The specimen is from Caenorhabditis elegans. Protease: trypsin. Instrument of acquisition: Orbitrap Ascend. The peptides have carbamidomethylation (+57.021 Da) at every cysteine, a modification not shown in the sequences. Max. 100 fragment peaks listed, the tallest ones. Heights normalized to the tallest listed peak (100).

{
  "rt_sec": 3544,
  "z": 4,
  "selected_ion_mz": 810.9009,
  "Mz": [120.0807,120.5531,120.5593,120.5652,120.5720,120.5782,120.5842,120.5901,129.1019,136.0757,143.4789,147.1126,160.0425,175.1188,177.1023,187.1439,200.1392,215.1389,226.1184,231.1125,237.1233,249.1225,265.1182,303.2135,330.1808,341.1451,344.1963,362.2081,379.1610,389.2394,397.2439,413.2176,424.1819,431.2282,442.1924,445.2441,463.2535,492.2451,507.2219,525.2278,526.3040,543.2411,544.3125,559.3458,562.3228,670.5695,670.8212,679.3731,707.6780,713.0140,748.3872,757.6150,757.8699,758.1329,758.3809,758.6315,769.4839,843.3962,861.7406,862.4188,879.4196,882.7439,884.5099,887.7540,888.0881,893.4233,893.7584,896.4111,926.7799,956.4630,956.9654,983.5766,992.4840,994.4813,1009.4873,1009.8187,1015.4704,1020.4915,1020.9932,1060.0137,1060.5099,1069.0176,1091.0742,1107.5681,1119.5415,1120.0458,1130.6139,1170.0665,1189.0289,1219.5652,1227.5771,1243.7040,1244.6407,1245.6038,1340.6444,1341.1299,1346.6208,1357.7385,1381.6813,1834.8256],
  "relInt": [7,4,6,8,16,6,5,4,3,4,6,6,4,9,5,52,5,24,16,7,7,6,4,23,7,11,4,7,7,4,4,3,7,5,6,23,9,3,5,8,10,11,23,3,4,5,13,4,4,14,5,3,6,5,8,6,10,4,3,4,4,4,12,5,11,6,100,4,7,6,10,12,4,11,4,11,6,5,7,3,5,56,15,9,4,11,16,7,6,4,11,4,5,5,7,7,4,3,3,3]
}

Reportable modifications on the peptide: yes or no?
Modifications to report: none.

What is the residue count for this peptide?
Residues: 29.

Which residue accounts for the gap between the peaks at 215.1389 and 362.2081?
The step is 147.0692; phenylalanine (F) has residue mass 147.0684 and matches it.

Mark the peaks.
y1 = 175.1188, y2 = 303.2135, y8 = 994.4813, y9 = 1107.5681, y11 = 1381.6813, y14 2+ = 862.4188, y16 2+ = 956.4630, y18 2+ = 1020.4915, y19 2+ = 1069.0176, y19 3+ = 713.0140, y20 2+ = 1119.5415, y21 2+ = 1170.0665, y22 2+ = 1227.5771, y24 3+ = 893.7584, y25 3+ = 926.7799, y27 3+ = 1009.4873, b2 = 215.1389, b3 = 362.2081, b4 = 463.2535, b5 = 562.3228, y19-H2O 2+ = 1060.0137, y19-NH3 2+ = 1060.5099, b3-H2O = 344.1963, b4-H2O = 445.2441, b5-H2O = 544.3125, a2 = 187.1439, internal PQ = 226.1184, internal FT-H2O = 231.1125, internal FT = 249.1225, internal PQD = 341.1451, internal PQDT = 442.1924, internal PQDTT = 543.2411, imm F = 120.0807, y16 2+ 13C = 956.9654, y27 3+ 13C = 1009.8187, y18 2+ 13C = 1020.9932, y20 2+ 13C = 1120.0458

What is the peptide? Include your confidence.
TIFTVPQDTTPGATSNDLHHLVSVMCDKR (confidence 99%)

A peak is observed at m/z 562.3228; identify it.
m/z 562.3228 is due to b5, that is, the first 5 residues (TIFTV), charge 1+.

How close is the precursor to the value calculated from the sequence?
Using the theoretical m/z of 810.8999, one obtains an error of +1.3 ppm.

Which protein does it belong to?
Condensin complex subunit 1 (dpy-28, Q9U2M1), residues 1085 to 1113.

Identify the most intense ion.
The annotation at m/z 893.7584 is y24 3+, which stands for the last 24 residues (PQDTTPGATSNDLHHLVSVMCDKR), charge 3+.